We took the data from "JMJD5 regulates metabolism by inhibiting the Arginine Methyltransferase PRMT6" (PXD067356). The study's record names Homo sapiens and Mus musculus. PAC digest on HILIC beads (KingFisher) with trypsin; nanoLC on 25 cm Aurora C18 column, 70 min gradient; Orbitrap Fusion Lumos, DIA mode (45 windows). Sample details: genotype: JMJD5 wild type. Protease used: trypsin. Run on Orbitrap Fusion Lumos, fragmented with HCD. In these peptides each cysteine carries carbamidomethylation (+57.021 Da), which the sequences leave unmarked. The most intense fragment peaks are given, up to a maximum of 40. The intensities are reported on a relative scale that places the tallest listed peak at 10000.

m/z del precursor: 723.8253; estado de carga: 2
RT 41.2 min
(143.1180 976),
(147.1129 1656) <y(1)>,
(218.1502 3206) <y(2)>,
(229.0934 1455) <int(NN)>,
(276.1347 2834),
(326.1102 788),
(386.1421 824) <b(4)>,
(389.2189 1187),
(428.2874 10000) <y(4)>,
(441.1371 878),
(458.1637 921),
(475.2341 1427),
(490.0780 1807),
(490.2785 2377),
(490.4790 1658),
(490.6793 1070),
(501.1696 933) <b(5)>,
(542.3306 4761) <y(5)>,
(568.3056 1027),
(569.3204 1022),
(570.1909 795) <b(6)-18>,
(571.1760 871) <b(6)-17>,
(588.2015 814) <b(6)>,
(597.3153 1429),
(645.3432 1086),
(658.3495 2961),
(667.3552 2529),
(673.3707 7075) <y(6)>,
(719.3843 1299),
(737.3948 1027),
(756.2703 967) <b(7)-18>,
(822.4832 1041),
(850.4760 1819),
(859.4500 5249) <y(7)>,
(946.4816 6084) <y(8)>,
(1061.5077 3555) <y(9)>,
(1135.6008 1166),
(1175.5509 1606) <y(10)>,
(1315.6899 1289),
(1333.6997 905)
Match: [+43.0058]-GGNNDSWMNPLAK (85%) / none of these (15%)
Modified residues: carbamylation on the N-terminus | Chemical formula: C60H91N19O21S | Monoisotopic mass: 1445.6358 Da | Matched intensity: 59% | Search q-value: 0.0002